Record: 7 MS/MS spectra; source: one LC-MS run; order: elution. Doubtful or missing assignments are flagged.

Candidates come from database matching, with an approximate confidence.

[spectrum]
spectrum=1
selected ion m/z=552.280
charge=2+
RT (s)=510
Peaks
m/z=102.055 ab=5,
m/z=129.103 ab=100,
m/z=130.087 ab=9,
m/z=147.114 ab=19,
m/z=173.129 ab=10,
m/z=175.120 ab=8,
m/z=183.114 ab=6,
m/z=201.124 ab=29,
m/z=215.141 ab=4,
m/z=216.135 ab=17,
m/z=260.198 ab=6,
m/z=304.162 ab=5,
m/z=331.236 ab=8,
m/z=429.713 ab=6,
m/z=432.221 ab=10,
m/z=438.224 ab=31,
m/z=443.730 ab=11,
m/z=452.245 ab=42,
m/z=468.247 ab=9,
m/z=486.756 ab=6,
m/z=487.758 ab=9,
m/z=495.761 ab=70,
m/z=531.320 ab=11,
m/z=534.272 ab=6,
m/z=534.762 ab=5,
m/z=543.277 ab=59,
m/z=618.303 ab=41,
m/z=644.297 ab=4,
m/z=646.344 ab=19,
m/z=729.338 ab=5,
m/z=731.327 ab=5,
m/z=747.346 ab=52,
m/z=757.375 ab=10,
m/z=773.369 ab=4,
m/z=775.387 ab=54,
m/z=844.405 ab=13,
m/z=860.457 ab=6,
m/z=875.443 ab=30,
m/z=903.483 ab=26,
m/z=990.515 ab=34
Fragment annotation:
  102.055 a1
  175.120 y1
  201.124 a2
  304.162 y2
  429.713 y6-NH3^2
  432.221 y3
  438.224 y6^2
  468.247 b4-H2O
  487.758 y7^2
  543.277 precursor-H2O^2
  618.303 y4
  729.338 y5-H2O
  747.346 y5
  875.443 y6
Match: EVKEWQER (99%)
Explained intensity: 37%
Bonds covered: 7 of 7
Protein match: 4Fe4S-binding SPASM domain protein (DEACI_2036, A0A8S0WGU8)
Organism: Acididesulfobacillus acetoxydans
Observed mass: 1102.545 Da

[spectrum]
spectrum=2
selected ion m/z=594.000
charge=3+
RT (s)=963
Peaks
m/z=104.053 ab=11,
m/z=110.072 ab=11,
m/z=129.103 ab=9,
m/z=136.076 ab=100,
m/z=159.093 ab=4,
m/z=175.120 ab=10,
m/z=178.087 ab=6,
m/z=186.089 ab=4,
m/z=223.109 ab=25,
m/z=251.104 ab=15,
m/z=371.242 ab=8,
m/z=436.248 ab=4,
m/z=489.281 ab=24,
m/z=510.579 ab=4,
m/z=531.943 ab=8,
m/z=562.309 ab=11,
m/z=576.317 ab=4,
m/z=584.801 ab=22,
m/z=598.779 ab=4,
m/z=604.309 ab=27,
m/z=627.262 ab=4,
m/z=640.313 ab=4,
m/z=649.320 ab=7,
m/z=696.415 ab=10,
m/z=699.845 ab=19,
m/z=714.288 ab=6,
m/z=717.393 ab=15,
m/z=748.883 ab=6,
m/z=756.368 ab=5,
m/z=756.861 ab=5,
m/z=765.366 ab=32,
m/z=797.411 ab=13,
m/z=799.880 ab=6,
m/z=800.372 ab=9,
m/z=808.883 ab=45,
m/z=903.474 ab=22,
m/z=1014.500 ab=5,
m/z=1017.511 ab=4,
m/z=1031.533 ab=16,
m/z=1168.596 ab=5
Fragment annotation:
  175.120 y1
  371.242 y3
  584.801 y11^2
  696.415 y6
  1168.596 y11
Match: RAIVTAGGTQEPIDPVR (90%)
Explained intensity: 10%
Bonds covered: 4 of 16
Protein match: Coenzyme A biosynthesis bifunctional protein CoaBC (coaBC, A0A8S0X0Y0)
Organism: Acididesulfobacillus acetoxydans
Observed mass: 1778.978 Da
Likely also present: YSMTEHQWIDGKER, 3+, precursor 593.95. Ions: b2 251.104, y4 489.281, y5 604.309, y6 717.393, y7 903.474, y8 1031.533

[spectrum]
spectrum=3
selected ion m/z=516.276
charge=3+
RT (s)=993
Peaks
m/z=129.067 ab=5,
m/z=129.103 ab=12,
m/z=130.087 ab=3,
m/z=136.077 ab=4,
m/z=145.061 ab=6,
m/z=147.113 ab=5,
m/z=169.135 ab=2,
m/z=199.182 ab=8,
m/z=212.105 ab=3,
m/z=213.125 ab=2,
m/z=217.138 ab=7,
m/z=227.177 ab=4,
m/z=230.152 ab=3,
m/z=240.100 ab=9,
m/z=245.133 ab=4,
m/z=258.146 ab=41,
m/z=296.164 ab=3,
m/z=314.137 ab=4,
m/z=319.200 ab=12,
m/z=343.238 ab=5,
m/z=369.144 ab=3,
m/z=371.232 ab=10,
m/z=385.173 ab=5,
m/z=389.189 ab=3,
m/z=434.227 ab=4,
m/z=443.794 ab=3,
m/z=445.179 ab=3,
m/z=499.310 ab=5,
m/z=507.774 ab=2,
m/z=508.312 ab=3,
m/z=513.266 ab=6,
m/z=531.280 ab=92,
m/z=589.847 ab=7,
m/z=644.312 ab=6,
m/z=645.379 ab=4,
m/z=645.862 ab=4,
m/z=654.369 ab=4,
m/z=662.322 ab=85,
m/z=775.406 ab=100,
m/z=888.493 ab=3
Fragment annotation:
  129.103 y1-H2O
  130.087 y1-NH3
  136.077 imm. Y
  147.113 y1
  212.105 a2
  240.100 b2
  369.144 b3
  371.232 y6-NH3^2
  443.794 y7^2
  499.310 y8-H2O^2
  508.312 y8^2
  589.847 y9^2
  645.862 y10-NH3^2
  654.369 y10^2
Match: (pyro)-QQEYEKLQEIKK (90%)
Explained intensity: 15%
Bonds covered: 5 of 11
Protein match: 4Fe4S-binding SPASM domain protein (DEACI_2036, A0A8S0WGU8)
Organism: Acididesulfobacillus acetoxydans
Observed mass: 1545.806 Da
Likely also present: SGIIMPDTAK, 2+, precursor 516.78. Ions: b2 145.061, b3 258.146, y3 319.200, y4 434.227, y5 531.280, y6 662.322, y7 775.406, y8 888.493

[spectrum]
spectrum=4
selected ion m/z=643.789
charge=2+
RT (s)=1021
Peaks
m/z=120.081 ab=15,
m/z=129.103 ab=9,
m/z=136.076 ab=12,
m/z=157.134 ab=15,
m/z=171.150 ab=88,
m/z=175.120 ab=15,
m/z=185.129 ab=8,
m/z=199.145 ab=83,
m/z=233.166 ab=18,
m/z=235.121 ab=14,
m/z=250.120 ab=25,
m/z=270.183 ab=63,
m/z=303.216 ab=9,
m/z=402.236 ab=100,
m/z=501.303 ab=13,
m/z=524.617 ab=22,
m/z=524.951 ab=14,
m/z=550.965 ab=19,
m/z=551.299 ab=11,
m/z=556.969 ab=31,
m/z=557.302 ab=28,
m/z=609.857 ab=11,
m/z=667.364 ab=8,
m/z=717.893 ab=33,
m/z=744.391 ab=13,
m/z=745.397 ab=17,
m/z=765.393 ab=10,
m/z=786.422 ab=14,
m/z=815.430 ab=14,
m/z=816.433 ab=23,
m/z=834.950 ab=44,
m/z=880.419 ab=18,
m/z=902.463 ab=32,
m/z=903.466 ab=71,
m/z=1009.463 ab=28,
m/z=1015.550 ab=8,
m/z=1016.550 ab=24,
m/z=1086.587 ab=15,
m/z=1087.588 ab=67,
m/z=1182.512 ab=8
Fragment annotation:
  136.076 imm. Y
  175.120 y1
  250.120 a2
  765.393 y6
  880.419 y7
  1009.463 y8
Match: NYEDNAYLER (90%)
Explained intensity: 10%
Bonds covered: 4 of 9
Protein match: Oligoendopeptidase F (DEACI_1068, A0A8S0Y288)
Organism: Acididesulfobacillus acetoxydans
Observed mass: 1285.563 Da
Likely also present: VVALSANEVPSAK, 2+, precursor 642.87. Ions: b2 199.145, b3 270.183, y4 402.236, y5 501.303, y7 744.391, y8 815.430, y9 902.463

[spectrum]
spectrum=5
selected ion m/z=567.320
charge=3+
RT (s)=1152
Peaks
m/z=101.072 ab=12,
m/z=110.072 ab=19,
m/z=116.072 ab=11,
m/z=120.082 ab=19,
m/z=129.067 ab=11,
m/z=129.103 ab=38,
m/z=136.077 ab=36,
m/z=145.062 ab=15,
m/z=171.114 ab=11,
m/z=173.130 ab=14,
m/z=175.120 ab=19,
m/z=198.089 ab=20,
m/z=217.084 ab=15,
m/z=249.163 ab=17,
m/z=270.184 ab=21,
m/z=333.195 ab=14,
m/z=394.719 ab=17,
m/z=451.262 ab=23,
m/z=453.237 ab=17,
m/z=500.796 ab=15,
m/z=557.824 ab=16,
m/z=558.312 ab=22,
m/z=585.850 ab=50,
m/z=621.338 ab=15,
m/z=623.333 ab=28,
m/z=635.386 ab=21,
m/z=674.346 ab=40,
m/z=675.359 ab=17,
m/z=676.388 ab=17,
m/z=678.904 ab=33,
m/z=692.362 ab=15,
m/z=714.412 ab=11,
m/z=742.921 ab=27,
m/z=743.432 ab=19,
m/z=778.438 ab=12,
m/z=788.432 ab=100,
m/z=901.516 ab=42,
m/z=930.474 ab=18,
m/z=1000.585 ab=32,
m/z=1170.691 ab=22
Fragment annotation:
  101.072 int(AG-CO)
  129.067 int(AG)
  145.062 b2
  171.114 int(GI)
  175.120 y1
  198.089 b3-H2O
  217.084 int(ES)
  270.184 int(VGI)
  394.719 y7^2
  451.262 y8^2
  500.796 y9^2
  585.850 y11^2
  635.386 y12^2
  674.346 y6-NH3
  678.904 y13^2
  714.412 y14^2
  788.432 y7
  901.516 y8
  1000.585 y9
  1170.691 y11
Match: GSAGASVGIVLPTKAESR (99%)
Explained intensity: 57%
Bonds covered: 9 of 17
Protein match: Multiple sugar-binding periplasmic receptor ChvE (DEACI_0417, A0A8S0WW24)
Organism: Acididesulfobacillus acetoxydans
Observed mass: 1698.938 Da

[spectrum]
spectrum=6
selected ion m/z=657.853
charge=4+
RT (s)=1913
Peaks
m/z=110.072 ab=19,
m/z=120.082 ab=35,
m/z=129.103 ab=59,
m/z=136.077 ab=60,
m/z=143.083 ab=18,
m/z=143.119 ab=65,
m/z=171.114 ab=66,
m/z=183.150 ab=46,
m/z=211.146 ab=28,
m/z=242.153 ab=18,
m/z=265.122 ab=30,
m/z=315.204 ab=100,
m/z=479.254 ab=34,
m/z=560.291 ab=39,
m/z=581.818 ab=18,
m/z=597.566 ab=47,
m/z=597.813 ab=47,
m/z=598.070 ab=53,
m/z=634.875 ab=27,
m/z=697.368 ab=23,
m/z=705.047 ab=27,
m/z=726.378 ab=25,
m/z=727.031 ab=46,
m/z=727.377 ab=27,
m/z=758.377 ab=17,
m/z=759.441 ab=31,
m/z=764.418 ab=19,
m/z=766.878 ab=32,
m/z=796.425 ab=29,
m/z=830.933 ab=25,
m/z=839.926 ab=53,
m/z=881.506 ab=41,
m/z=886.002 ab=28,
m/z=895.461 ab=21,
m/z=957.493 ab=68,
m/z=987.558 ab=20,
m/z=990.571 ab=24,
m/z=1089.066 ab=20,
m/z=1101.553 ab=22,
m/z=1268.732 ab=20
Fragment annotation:
  143.119 a2
  171.114 b2
  242.153 b3
  597.566 y21^4
  597.813 y21^4 iso1
  634.875 y11^2
  697.368 y18^3
  726.378 y19^3
  759.441 y6
  796.425 y21^3
  987.558 y8
  1089.066 y19^2
  1268.732 y11
Match: GLAPLSDGVQM(ox)M(ox)KPIADLDDLLKR (90%)
Explained intensity: 31%
Bonds covered: 7 of 23
Protein match: fructose-bisphosphate aldolase (DEACI_0562, A0A8S0WYF7)
Organism: Acididesulfobacillus acetoxydans
Observed mass: 2627.383 Da

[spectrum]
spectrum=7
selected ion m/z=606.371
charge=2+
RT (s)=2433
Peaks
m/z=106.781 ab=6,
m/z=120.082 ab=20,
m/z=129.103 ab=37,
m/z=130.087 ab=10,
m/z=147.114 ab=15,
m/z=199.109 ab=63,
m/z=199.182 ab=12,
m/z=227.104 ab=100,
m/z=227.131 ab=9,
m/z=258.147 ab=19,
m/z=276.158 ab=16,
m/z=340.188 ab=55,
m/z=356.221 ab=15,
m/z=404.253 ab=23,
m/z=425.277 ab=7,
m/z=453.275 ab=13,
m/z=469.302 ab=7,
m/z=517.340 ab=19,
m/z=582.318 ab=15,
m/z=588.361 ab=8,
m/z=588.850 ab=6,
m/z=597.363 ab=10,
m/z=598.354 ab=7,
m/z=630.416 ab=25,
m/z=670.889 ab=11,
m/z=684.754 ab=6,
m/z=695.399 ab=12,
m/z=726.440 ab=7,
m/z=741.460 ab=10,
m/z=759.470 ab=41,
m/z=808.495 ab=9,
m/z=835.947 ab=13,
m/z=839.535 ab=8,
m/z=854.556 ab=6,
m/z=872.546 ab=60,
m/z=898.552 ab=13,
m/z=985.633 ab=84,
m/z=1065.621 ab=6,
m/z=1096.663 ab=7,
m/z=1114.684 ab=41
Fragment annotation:
  129.103 y1-H2O
  130.087 y1-NH3
  147.114 y1
  404.253 y4
  517.340 y5
  582.318 b6
  597.363 precursor-H2O^2
  630.416 y6
  695.399 b7
  808.495 b8
  1065.621 b11
Match: GPAEVKLLAVSK (75%); alternatively PGAEVKLLAVSK (15%)
Observed mass: 1210.727 Da

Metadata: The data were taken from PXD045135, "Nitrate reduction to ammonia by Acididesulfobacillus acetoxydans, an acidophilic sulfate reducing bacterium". The origin of the sample is Acididesulfobacillus acetoxydans. Conditions of this sample: strain: DSM 29876; material: cells; medium: anoxic basal medium with glycerol and yeast extract; time: mid-exponential phase; treatment: nitrate as electron acceptor (20 mM nitrate). Protease for the digest: trypsin. Recorded with HCD fragmentation (instrument: Orbitrap Exploris 480).